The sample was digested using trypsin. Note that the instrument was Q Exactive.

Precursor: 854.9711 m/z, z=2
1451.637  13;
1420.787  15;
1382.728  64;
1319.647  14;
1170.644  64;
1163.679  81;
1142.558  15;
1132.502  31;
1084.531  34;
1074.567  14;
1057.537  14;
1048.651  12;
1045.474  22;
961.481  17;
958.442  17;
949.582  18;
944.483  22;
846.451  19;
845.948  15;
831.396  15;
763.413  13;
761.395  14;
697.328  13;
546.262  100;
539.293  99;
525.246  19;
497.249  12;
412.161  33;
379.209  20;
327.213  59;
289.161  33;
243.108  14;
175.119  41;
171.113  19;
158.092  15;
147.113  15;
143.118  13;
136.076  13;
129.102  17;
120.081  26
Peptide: AVRPDLLLAVDQEGGR (0.99)
Modifications: none | Chemical formula: C73H125N23O24 | Calculated monoisotopic mass: 1707.9268 Da | Intensity explained: 62% | Bond coverage: 10 of 15 | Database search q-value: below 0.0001 | Observed mass: 1707.928 Da
Fragment matches:
143.118: a(2)
158.092: y(1)-NH3
171.113: b(2)
175.119: y(1)
289.161: y(3)
327.213: b(3)
539.293: b(5)
546.262: y(5)
831.396: y(8)
846.451: parent-NH3(2+)
944.483: y(9)
949.582: b(9)
1048.651: b(10)
1163.679: b(11)
1170.644: y(11)
1382.728: y(13)
1420.787: b(13)